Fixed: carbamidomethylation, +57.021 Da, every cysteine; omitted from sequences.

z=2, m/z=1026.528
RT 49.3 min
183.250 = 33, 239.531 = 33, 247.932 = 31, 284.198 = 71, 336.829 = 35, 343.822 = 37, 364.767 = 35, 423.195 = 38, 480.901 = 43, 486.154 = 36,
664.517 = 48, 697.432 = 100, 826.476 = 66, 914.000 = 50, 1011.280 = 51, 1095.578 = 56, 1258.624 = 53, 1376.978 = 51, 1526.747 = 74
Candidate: GLILEGFYAM[Oxidation]DEPALQIR - low
Precursor neutral mass: 2051.041 Da
Fragment assignments: {"y6": 697.432, "y7": 826.476, "y13": 1526.747, "b3": 284.198, "y10-CH4SO": 1095.578}

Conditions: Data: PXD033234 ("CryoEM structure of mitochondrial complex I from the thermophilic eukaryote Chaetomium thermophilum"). The sample under study is from Thermochaetoides thermophila. Enzyme: trypsin. Spectra from Orbitrap Fusion Lumos, fragmentation method HCD.